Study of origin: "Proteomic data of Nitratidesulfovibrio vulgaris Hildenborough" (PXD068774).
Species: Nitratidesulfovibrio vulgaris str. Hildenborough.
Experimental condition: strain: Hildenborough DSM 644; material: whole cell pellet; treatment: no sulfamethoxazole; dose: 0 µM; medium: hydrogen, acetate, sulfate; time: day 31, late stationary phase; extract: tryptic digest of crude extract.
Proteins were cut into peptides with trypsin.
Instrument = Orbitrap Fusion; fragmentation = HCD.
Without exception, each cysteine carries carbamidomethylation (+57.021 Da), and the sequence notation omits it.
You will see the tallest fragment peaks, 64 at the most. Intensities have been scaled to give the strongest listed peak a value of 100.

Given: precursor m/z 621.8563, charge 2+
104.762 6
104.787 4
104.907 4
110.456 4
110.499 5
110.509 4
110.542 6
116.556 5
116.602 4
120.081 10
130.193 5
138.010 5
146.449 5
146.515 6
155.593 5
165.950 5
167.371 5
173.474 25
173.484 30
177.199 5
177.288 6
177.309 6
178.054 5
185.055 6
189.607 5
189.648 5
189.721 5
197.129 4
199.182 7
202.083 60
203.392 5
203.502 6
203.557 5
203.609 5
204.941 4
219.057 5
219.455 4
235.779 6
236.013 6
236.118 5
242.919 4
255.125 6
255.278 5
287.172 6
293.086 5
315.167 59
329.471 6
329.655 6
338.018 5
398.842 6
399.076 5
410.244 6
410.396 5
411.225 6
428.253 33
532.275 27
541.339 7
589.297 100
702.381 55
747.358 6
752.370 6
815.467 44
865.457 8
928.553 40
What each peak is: y6 at 532.275 | y7 at 589.297 | y8 at 702.381 | y9 at 815.467 | y10 at 928.553 | b2 at 202.083 | b3 at 315.167 | b4 at 428.253 | b5 at 541.339 | b2-NH3 at 185.055 | b4-H2O at 410.244 | b4-NH3 at 411.225 | a3 at 287.172
Plausible peptides:
1. SNILLIGPSGSGK: near certain, 99%
Elemental formula: C54H95N15O18; Precursor error: +0.1 ppm; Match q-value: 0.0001; Taxon: Nitratidesulfovibrio vulgaris